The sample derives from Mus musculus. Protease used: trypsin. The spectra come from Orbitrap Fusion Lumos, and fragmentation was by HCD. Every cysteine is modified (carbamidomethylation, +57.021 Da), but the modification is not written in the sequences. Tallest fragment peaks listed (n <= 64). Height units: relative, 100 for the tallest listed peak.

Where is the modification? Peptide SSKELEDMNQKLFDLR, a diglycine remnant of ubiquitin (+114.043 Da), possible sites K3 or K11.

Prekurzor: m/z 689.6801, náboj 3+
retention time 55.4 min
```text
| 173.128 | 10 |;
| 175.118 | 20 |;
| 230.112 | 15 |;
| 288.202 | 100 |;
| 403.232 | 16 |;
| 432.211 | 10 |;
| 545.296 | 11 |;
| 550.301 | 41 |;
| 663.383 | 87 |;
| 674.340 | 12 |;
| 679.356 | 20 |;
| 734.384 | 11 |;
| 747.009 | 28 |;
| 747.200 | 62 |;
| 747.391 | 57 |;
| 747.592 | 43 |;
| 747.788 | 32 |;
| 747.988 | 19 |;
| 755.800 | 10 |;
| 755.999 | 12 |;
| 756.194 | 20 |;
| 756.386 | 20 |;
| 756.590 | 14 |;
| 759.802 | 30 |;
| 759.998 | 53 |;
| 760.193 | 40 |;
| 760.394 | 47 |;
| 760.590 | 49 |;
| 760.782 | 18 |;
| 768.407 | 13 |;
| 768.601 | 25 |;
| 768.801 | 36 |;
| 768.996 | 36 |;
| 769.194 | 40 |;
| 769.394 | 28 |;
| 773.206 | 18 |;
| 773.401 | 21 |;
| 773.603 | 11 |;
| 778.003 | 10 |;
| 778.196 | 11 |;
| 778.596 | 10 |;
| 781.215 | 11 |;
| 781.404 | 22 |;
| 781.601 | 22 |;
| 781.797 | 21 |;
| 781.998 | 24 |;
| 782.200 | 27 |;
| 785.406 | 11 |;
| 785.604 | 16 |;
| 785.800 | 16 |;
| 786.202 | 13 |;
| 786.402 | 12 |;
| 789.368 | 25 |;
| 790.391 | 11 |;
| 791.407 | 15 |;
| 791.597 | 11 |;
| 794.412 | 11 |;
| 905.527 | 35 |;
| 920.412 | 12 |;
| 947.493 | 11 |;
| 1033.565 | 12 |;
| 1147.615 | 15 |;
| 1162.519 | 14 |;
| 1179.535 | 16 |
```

Site assignment: K11 (SSKELEDMNQK(gg)LFDLR). K11 fits b7 at 789.368, y6 at 905.527 and b10 at 1162.519; the alternative, K3, fails to.

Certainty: near certain, 99%
Matched peaks:
m/z 175.118: y1
m/z 288.202: y2
m/z 403.232: y3
m/z 432.211: b4
m/z 545.296: b5
m/z 550.301: y4
m/z 663.383: y5
m/z 674.340: b6
m/z 789.368: b7
m/z 905.527: y6
m/z 920.412: b8
m/z 1033.565: y7
m/z 1147.615: y8
m/z 1162.519: b10